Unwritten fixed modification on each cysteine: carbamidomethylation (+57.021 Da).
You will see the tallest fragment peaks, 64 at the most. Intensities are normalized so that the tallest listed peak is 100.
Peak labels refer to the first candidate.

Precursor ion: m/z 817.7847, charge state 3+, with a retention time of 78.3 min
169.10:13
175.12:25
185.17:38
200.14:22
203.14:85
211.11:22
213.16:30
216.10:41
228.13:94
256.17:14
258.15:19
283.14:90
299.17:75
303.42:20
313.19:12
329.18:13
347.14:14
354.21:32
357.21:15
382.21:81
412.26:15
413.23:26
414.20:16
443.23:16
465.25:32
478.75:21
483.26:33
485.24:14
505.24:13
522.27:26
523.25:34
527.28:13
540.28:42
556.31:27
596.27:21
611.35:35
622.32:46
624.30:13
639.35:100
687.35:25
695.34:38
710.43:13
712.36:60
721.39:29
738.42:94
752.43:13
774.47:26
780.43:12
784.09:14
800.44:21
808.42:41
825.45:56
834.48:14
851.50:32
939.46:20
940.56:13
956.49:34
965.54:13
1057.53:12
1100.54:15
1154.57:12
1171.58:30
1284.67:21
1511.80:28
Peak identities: y2+ (203.14) | y10+ (940.56) | b2+ (228.13) | b3+ (299.17) | b4+ (412.26) | b5+ (527.28) | b7+ (712.36) | b8+ (825.45) | b9+ (956.49) | b11+ (1171.58) | b12+ (1284.67) | b14+ (1511.80) | b2-NH3+ (211.11) | b6-NH3+ (624.30) | b7-NH3+ (695.34) | b8-NH3+ (808.42) | b9-NH3+ (939.46) | a2+ (200.14) | internal GVV (256.17) | internal VTG (258.15) | internal PAN (283.14) | internal QAL (313.19) | internal SQL (329.18) | internal MSQ (347.14) | internal VTGV (357.21) | internal PANV (382.21) | internal ALDN (414.20) | internal SQLN (443.23) | internal PANVT (483.26) | internal PANVTG (540.28)
Suggested sequence: VQALDNALMSQLNIPANVTGVVIA
Estimated probability: 90%
Other candidates: n/a
Modified residues: none
Error: +4.9 ppm
Bond coverage: 11 of 23
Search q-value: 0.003
Source protein: Protease Do (degP, A0A0S4KWP4)
Taxon: Candidatus Nitrospira
Measured neutral mass: 2450.332 Da
Peptide ends: one end was not made by the enzyme
Residues the ladder does not order: V1-Q2, N6-A7, S10-Q11, N13-I14, P15-V22, I23-A24

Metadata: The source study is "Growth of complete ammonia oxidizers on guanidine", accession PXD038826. The sample analysed here came from Candidatus Nitrospira inopinata. The peptides result from digestion with trypsin. The measurements used Q Exactive HF as the mass spectrometer and HCD for fragmentation.